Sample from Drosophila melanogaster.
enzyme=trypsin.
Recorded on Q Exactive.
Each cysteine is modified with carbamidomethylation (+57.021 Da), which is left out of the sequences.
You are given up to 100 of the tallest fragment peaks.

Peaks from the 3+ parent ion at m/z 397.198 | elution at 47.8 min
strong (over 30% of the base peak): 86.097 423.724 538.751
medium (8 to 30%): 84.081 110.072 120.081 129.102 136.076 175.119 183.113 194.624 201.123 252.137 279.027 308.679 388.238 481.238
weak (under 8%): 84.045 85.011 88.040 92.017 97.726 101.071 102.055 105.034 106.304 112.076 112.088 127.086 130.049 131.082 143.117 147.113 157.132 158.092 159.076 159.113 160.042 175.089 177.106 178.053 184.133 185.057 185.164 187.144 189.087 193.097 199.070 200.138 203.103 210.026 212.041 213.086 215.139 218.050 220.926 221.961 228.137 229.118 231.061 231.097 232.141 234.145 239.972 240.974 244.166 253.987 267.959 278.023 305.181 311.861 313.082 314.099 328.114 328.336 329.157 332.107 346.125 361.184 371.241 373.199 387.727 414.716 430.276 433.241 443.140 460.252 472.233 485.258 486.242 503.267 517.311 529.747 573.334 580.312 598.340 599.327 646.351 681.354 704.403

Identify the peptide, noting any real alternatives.
LDDTELN[Deamidated]GRR (prob. 99%)

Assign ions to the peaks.
84.045 (immonium E-H2O) | 86.097 (immonium L/I) | 88.040 (immonium D) | 102.055 (immonium E) | 112.088 (immonium R-NH3) | 158.092 (y(1)-NH3) | 175.119 (y(1)) | 194.624 (y(3)++) | 201.123 (a(2)) | 203.103 (int. TE-CO) | 213.086 (int. TE-H2O) | 229.118 (b(2)) | 231.061 (int. DD) | 231.097 (int. TE) | 252.137 (y(4)++) | 308.679 (y(5)++) | 314.099 (int. DDT-H2O) | 328.114 (int. DTE-H2O) | 329.157 (int. N[Deamidated]GR) | 332.107 (int. DDT) | 346.125 (int. DTE) | 373.199 (y(6)++) | 388.238 (y(3)) | 414.716 (y(7)-H2O++) | 423.724 (y(7)++) | 472.233 (y(8)-H2O++) | 481.238 (y(8)++) | 485.258 (y(4)-H2O) | 486.242 (y(4)-NH3) | 503.267 (y(4)) | 529.747 (y(9)-H2O++) | 538.751 (y(9)++) | 599.327 (y(5)-NH3)

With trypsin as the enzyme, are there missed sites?
1, after R9.

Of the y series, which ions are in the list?
y1, y3, y4, y5, y6, y7, y8 and y9.